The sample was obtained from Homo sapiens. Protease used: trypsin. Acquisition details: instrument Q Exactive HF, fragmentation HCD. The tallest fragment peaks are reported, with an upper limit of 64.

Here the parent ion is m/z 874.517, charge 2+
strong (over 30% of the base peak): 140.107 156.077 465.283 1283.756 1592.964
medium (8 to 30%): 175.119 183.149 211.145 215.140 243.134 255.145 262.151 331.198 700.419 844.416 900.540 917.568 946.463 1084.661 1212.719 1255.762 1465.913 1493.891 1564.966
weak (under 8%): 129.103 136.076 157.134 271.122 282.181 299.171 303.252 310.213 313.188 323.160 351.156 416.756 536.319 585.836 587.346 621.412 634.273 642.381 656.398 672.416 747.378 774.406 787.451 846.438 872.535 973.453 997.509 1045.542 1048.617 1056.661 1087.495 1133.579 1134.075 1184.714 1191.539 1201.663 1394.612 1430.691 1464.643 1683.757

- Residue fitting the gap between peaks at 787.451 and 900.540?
  gap=113.089; residue=leucine or isoleucine (L/I); residue mass=113.084

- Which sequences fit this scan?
  MRSVLISLK[Propionyl]QAPLVH
Probability: 0.90

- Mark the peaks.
  156.077 y1 | 255.145 y2 | 465.283 y4 | 536.319 y5 | 1048.617 y9 | 700.419 b6 | 787.451 b7 | 900.540 b8 | 1084.661 b9 | 1212.719 b10 | 1283.756 b11 | 642.381 b11^2+ | 1493.891 b13 | 1592.964 b14 | 271.122 b2-17 | 872.535 a8 | 1056.661 a9 | 1184.714 a10 | 1255.762 a11 | 1564.966 a14 | 183.149 internal PL-28 | 211.145 internal PL | 282.181 internal APL | 310.213 internal PLV | 313.188 internal K[Propionyl]Q